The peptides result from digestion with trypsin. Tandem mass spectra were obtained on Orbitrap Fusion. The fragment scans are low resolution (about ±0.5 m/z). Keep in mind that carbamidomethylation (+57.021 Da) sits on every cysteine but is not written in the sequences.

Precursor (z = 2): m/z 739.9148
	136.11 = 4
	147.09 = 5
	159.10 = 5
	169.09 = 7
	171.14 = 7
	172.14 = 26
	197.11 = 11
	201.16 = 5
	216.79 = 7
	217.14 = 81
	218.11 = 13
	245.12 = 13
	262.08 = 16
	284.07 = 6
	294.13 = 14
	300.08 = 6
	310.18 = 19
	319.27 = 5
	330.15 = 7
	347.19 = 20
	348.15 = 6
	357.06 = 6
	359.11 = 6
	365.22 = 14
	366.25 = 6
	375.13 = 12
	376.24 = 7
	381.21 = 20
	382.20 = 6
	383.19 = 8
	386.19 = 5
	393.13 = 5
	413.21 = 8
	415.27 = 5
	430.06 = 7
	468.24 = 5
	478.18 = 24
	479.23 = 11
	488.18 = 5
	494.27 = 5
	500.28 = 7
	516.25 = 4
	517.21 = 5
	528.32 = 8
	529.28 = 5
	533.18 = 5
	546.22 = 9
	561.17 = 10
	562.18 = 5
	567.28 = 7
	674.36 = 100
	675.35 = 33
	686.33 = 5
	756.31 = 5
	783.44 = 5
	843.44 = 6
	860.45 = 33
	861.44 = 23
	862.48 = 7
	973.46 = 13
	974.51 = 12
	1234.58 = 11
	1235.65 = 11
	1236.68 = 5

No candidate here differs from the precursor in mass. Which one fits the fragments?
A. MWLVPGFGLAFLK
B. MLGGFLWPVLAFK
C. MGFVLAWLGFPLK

B fits best. The counts of b and y ions that match are 3 for A, 11 for B and 5 for C.

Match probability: 0.99
Assignments: 147.09 [y1] | 159.10 [imm(W)] | 217.14 [a2] | 245.12 [b2] | 284.07 [b3-H2O] | 294.13 [y2] | 347.19 [y3-H2O] | 359.11 [b4] | 365.22 [y3] | 478.18 [y4 or a5] | 488.18 [b5-H2O] | 561.17 [y9²⁺] | 674.36 [y6] | 675.35 [y6 13C] | 843.44 [y7-NH3] | 860.45 [y7] | 861.44 [y7 13C] | 973.46 [y8] | 1234.58 [y11]